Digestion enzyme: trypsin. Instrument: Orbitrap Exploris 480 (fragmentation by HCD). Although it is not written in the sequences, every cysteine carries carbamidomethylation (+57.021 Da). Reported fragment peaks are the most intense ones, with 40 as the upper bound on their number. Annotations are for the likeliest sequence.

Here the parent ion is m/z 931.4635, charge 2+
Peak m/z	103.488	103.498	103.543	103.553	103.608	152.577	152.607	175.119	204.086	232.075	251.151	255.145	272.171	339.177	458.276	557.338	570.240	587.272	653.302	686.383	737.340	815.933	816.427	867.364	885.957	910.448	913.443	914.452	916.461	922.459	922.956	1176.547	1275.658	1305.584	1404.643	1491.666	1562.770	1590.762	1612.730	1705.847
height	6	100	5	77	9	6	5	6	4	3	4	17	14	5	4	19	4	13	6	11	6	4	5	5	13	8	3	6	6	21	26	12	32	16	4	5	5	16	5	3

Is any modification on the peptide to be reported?
None to report.

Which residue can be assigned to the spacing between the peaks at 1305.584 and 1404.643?
The spacing of 99.059 matches valine (V), whose residue mass is 99.068.

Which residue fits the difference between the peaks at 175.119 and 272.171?
The spacing of 97.052 matches proline (P), whose residue mass is 97.053.

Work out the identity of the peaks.
175.119 (y1 +R), 272.171 (y2 +P), 458.276 (y4 +SV), 557.338 (y5 +V), 686.383 (y6 +E), 1275.658 (y11), 815.933 (y15(2+)), 232.075 (b2 +AC), 587.272 (b6), 1176.547 (b11), 1305.584 (b12 +E), 653.302 (b12(2+)), 1404.643 (b13 +V), 1491.666 (b14 +S), 1590.762 (b15 +V), 255.145 (y2-NH3), 570.240 (b6-NH3), 737.340 (b14-H2O(2+)), 1562.770 (a15), 922.459 (p-H2O(2+)), 922.956 (p-NH3(2+))

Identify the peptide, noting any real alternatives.
ACAGARPYSIEEVSVPR
Reliability: 0.99
Other candidates: none

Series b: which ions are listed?
b2, b6, b11, b12, b13, b14 and b15.